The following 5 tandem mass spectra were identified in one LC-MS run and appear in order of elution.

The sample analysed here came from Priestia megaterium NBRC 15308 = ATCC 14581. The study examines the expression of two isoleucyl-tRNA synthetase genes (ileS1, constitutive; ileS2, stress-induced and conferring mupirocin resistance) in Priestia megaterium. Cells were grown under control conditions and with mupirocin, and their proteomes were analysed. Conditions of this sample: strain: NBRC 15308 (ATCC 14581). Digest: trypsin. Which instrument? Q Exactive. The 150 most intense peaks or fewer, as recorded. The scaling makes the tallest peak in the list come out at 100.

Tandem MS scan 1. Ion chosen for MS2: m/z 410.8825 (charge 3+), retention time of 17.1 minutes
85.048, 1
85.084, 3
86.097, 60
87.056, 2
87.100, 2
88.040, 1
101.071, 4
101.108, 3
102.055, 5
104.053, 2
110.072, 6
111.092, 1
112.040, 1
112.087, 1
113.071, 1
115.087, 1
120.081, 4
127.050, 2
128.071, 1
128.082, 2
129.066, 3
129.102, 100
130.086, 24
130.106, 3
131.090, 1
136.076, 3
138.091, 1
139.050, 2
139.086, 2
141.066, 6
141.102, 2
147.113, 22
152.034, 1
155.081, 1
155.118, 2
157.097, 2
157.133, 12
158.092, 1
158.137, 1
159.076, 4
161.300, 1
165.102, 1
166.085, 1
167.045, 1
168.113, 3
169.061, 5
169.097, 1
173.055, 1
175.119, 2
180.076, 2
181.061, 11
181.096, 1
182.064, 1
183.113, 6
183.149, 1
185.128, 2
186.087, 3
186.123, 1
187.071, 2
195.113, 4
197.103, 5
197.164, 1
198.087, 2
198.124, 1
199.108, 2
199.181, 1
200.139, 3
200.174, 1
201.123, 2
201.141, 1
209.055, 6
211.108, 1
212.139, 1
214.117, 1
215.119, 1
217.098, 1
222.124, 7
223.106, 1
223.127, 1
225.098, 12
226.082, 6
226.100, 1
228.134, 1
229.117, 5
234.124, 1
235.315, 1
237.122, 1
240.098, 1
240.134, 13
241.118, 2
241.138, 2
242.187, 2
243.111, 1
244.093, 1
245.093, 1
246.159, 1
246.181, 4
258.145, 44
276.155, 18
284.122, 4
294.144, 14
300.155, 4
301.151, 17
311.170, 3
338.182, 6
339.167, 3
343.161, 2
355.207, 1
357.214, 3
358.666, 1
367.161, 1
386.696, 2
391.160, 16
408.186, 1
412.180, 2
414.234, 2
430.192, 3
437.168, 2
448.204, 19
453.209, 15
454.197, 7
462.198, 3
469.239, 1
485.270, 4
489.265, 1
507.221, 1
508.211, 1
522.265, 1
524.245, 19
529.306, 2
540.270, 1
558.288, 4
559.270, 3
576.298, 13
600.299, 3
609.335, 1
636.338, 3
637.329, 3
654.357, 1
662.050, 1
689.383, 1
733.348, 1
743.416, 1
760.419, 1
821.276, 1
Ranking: {"QNLDAIKGDEK": 0.99}
Error: +0.4 ppm
Protein: Phosphoglucomutase (pgcA, A0A0B6AJ53)
Protein's organism: Priestia megaterium
Order not shown by the fragments: Q1-N2, L3-D4, G8-D9
Identified fragments:
m/z 129.10: y1-H2O
m/z 86.10: Imm-L/I
m/z 258.15: y2-H2O
m/z 130.09: y1-NH3
m/z 147.11: y1
m/z 448.20: y4
m/z 524.25: b5-H2O
m/z 276.16: y2
m/z 301.15: internal KGD
m/z 453.21: b4-H2O
m/z 576.30: y5
m/z 225.10: b2-H2O
m/z 157.13: internal AI-CO
m/z 454.20: b4-NH3
m/z 338.18: b3-H2O
m/z 226.08: b2-NH3
m/z 102.06: Imm-E
m/z 229.12: internal LD
m/z 300.16: internal LDA
m/z 159.08: internal DA-CO
m/z 101.07: a1
m/z 558.29: y5-H2O
m/z 130.11: y1-H2O+i
m/z 101.11: Imm-K
m/z 200.14: internal NL-CO
m/z 559.27: y5-NH3
m/z 339.17: b3-NH3
m/z 430.19: y4-H2O
m/z 637.33: b6-H2O
m/z 414.23: internal IKGD
m/z 201.12: internal LD-CO
m/z 187.07: internal DA
m/z 87.10: Imm-L/I+i
m/z 343.16: internal NLD
m/z 185.13: internal AI
m/z 87.06: Imm-N
m/z 242.19: internal IK
m/z 173.06: internal GD
m/z 689.38: y6
m/z 88.04: Imm-D
m/z 228.13: internal NL
m/z 469.24: b9-H2O(2+)
m/z 226.10: b2-H2O+i
m/z 243.11: b2
m/z 760.42: y7
m/z 131.09: y1-NH3+i
m/z 186.12: internal KG
m/z 201.14: internal NL-CO+i
m/z 158.14: internal AI-CO+i

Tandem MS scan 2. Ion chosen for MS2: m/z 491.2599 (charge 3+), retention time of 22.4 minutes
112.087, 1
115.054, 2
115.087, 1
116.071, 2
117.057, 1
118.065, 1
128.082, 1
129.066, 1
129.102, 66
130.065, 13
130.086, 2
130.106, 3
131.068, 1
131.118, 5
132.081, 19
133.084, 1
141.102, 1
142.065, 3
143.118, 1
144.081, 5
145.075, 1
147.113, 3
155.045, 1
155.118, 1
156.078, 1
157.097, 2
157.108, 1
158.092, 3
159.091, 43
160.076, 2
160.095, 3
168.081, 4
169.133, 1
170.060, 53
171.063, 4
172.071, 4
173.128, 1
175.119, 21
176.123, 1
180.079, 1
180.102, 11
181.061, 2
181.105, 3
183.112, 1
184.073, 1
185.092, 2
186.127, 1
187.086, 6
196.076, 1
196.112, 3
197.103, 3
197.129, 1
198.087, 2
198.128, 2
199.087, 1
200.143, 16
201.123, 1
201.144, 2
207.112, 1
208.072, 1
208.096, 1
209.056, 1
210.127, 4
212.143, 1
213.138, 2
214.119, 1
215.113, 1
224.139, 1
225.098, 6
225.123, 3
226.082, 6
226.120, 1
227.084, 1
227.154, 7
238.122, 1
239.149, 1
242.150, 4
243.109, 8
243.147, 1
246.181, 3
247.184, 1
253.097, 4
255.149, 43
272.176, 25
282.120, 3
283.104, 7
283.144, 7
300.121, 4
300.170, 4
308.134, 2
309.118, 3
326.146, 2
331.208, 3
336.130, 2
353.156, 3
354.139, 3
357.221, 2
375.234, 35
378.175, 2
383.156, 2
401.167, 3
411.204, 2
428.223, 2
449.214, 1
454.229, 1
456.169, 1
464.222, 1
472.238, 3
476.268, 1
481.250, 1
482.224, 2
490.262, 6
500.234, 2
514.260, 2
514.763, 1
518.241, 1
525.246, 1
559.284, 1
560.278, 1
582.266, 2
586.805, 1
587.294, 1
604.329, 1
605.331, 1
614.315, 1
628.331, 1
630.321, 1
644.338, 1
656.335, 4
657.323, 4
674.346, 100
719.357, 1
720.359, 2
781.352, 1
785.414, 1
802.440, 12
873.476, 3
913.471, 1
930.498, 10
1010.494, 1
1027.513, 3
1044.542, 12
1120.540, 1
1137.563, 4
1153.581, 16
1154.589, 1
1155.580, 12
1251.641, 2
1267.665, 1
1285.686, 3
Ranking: {"WLQNGAKPSDTVR": 0.99}
Error: -0.0 ppm
Protein: Small ribosomal subunit protein bS16 (rpsP, A0A0B6AVJ6)
Protein's organism: Priestia megaterium
Order not shown by the fragments: P8-D10, T11-V12
Identified fragments:
m/z 674.35: y6
m/z 159.09: Imm-W
m/z 375.23: y3
m/z 272.18: a2
m/z 175.12: y1
m/z 802.44: y7
m/z 1155.58: y11-NH3
m/z 1044.54: y10
m/z 930.50: y9
m/z 243.11: internal QN
m/z 242.15: internal LQ
m/z 656.34: y6-H2O
m/z 657.32: y6-NH3
m/z 300.17: b2
m/z 172.07: internal NG
m/z 1285.69: y12
m/z 160.10: Imm-W+i
m/z 873.48: y8
m/z 1027.51: y10-NH3
m/z 158.09: y1-NH3
m/z 401.17: internal PSDT
m/z 582.27: b5-NH3
m/z 411.20: b3-NH3
m/z 514.26: y10-NH3(2+)
m/z 500.23: internal PSDTV
m/z 157.10: internal PS-CO
m/z 357.22: y3-H2O
m/z 185.09: internal PS
m/z 525.25: b4-NH3
m/z 173.13: internal TV-CO
m/z 785.41: y7-NH3
m/z 176.12: y1+i
m/z 586.81: y11(2+)
m/z 559.28: y5-H2O
m/z 215.11: internal QN-CO
m/z 201.12: internal TV
m/z 112.09: Imm-R-NH3
m/z 129.07: internal GA
m/z 514.76: y10-NH3(2+)+i
m/z 157.11: y1-H2O
m/z 183.11: internal TV-H2O
m/z 913.47: y9-NH3
m/z 1267.67: y12-H2O

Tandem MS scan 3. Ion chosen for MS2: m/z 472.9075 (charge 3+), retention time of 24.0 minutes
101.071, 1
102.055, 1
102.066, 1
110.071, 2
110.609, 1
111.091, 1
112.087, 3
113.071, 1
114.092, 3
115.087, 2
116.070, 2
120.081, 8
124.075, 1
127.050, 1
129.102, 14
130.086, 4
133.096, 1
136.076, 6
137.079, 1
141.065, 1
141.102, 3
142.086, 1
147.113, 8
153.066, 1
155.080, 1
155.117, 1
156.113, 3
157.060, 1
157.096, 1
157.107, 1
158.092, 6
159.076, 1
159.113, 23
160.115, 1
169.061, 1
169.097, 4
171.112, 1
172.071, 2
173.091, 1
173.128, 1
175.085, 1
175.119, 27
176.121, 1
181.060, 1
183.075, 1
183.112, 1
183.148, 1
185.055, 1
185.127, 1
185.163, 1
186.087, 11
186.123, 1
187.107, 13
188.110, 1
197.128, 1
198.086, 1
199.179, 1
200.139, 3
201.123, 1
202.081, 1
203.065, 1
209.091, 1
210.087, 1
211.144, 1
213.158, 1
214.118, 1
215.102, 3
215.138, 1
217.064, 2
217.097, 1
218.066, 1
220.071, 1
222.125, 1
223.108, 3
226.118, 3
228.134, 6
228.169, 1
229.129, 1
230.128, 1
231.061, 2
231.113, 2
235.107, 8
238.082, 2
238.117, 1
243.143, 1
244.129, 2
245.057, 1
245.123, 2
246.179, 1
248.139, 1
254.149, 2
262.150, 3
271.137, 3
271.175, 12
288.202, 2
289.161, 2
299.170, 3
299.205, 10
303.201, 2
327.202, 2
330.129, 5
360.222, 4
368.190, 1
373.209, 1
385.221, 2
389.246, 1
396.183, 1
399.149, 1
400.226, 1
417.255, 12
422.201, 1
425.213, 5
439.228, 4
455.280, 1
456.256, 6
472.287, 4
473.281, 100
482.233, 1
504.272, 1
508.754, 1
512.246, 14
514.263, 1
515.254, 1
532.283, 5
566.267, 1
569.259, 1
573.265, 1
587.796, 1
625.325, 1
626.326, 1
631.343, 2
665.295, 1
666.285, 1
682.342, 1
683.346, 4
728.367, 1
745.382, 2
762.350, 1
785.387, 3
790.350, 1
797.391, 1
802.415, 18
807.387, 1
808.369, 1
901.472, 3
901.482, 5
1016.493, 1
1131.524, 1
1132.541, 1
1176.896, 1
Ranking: {"VSVDDVGNVDKNR": 0.99}
Error: +0.1 ppm
Protein: PTS system glucose-specific EIICBA component (ptsG, A0A0B6AIX7)
Protein's organism: Priestia megaterium
Order not shown by the fragments: V1-S2, G7-N8
Identified fragments:
m/z 175.12: y1
m/z 159.11: a2
m/z 802.42: y7
m/z 187.11: b2
m/z 417.26: y3
m/z 158.09: y1-NH3
m/z 330.13: internal VDD
m/z 901.48: y8
m/z 532.28: y4
m/z 169.10: b2-H2O
m/z 112.09: Imm-R-NH3
m/z 271.14: internal VGN
m/z 785.39: y7-NH3
m/z 289.16: y2
m/z 631.34: y5
m/z 157.11: y1-H2O
m/z 508.75: y9(2+)
m/z 160.12: a2+i
m/z 400.23: y3-NH3
m/z 728.37: y6-NH3
m/z 566.27: y10(2+)
m/z 188.11: b2+i
m/z 1131.52: y10
m/z 176.12: y1+i
m/z 515.25: y4-NH3

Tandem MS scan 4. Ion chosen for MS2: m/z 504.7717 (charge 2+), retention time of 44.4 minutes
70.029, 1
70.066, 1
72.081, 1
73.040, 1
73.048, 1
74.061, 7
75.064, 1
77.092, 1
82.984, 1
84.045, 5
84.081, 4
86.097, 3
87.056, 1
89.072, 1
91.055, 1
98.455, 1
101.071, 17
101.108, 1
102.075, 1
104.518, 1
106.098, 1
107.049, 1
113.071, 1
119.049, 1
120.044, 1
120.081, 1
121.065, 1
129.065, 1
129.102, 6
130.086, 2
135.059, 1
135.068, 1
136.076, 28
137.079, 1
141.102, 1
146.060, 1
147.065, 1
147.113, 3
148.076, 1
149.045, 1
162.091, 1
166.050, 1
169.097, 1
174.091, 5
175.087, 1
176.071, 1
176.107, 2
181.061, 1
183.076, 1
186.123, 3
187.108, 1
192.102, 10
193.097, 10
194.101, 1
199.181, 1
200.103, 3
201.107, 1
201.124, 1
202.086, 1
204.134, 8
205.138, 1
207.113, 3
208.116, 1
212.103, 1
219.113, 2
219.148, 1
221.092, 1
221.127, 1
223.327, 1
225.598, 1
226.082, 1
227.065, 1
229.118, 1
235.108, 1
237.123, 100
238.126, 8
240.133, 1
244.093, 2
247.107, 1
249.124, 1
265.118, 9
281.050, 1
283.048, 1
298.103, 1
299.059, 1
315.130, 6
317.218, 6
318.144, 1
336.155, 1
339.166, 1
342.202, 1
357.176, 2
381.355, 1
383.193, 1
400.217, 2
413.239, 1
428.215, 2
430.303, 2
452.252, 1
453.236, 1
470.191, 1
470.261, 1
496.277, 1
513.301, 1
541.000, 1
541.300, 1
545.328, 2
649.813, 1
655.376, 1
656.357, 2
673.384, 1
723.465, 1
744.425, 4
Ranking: {"TYAQDILGK": 0.99}
Error: +0.1 ppm
Protein: Succinate--CoA ligase [ADP-forming] subunit beta (sucC, A0A0B6AYZ8)
Protein's organism: Priestia megaterium
Order not shown by the fragments: T1-Y2
Identified fragments:
m/z 237.12: a2
m/z 136.08: Imm-Y
m/z 101.07: Imm-Q
m/z 265.12: b2
m/z 204.13: y2
m/z 238.13: a2+i
m/z 74.06: a1
m/z 315.13: internal AQD
m/z 129.10: y1-H2O
m/z 317.22: y3
m/z 84.05: Imm-Q-NH3
m/z 84.08: Imm-K-NH3
m/z 744.43: y7
m/z 200.10: internal AQ
m/z 207.11: internal YA-CO
m/z 147.11: y1
m/z 86.10: Imm-L/I
m/z 186.12: y2-H2O
m/z 428.22: internal AQDI
m/z 545.33: y5
m/z 430.30: y4
m/z 130.09: y1-NH3
m/z 357.18: internal QDI
m/z 244.09: internal QD
m/z 656.36: y6-NH3
m/z 137.08: Imm-Y+i
m/z 229.12: internal DI
m/z 318.14: b3-H2O
m/z 187.11: y2-NH3
m/z 201.12: internal DI-CO
m/z 235.11: internal YA
m/z 336.16: b3
m/z 205.14: y2+i
m/z 342.20: internal DIL
m/z 673.38: y6
m/z 101.11: Imm-K
m/z 470.26: internal QDIL
m/z 102.08: Imm-Q+i
m/z 247.11: b2-H2O
m/z 655.38: y6-H2O
m/z 208.12: internal YA-CO+i
m/z 201.11: internal AQ+i
m/z 75.06: a1+i

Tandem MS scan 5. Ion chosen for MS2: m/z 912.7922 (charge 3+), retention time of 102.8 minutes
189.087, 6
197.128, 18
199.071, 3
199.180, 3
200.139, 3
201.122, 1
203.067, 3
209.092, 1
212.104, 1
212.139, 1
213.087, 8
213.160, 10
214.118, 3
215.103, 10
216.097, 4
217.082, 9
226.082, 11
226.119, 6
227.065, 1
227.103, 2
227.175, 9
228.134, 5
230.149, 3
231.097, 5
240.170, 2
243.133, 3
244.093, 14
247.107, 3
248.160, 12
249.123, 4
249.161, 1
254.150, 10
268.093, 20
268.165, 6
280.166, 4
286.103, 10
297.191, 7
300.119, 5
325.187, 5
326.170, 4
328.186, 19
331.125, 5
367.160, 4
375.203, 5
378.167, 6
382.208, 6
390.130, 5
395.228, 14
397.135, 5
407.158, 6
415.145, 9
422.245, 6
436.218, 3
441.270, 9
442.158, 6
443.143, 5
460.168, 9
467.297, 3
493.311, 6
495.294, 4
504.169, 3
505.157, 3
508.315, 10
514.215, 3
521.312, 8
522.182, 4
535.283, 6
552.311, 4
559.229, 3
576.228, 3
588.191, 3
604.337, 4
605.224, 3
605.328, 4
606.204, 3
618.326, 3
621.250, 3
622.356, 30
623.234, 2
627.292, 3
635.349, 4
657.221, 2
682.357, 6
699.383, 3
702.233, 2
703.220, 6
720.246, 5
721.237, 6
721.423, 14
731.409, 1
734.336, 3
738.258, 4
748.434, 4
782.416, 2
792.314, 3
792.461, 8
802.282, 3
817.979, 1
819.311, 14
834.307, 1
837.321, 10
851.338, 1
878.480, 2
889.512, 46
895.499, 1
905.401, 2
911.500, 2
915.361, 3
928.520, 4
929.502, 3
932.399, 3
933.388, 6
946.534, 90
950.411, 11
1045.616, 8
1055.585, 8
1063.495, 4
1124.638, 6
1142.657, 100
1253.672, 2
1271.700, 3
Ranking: {"SENEYDVILVDSTEPVGPAVNLFTK": 0.99}
Error: +0.2 ppm
Protein: Polyamine aminopropyltransferase (speE, A0A0B6AWC9)
Protein's organism: Priestia megaterium
Order not shown by the fragments: S1-E2, V10-T13, P15-V16, T24-K25
Identified fragments:
m/z 1142.66: y11
m/z 946.53: y9
m/z 889.51: y8
m/z 622.36: y5
m/z 328.19: internal DVI
m/z 197.13: internal PV
m/z 819.31: b7-H2O
m/z 395.23: y3
m/z 721.42: y6
m/z 244.09: internal EN
m/z 248.16: y2
m/z 226.08: internal EN-H2O
m/z 950.41: b8
m/z 213.16: internal VI
m/z 215.10: internal DV
m/z 508.32: y4
m/z 254.15: internal PVG
m/z 837.32: b7
m/z 217.08: b2
m/z 441.27: internal DVIL
m/z 460.17: b4
m/z 227.18: internal IL
m/z 521.31: internal PVGPAV
m/z 792.46: y7
m/z 213.09: internal TE-H2O
m/z 721.24: b6-NH3
m/z 407.16: internal NEY
m/z 1124.64: y11-H2O
m/z 382.21: internal PAVN
m/z 442.16: b4-H2O
m/z 226.12: internal GPA
m/z 268.17: internal PAV
m/z 378.17: internal YDV
m/z 189.09: a2
m/z 933.39: b8-NH3
m/z 375.20: internal NLF
m/z 443.14: b4-NH3
m/z 331.13: b3
m/z 325.19: internal VGPA
m/z 228.13: internal NL
m/z 720.25: b6-H2O
m/z 231.10: internal TE
m/z 522.18: internal NEYD
m/z 495.29: internal PAVNL
m/z 928.52: y9-H2O
m/z 216.10: internal EN-CO
m/z 1063.50: b9
m/z 738.26: b6
m/z 605.33: y5-NH3
m/z 249.12: internal FT
m/z 326.17: internal EPV
m/z 1271.70: y12
m/z 199.18: internal IL-CO
m/z 929.50: y9-NH3
m/z 199.07: b2-H2O
m/z 605.22: b5-H2O
m/z 203.07: internal DS
m/z 606.20: b5-NH3
m/z 230.15: y2-H2O
m/z 200.14: internal NL-CO
m/z 214.12: internal VN
m/z 932.40: b8-H2O
m/z 623.23: b5
m/z 227.10: internal EP
m/z 249.16: y2+i
m/z 209.09: internal EP-H2O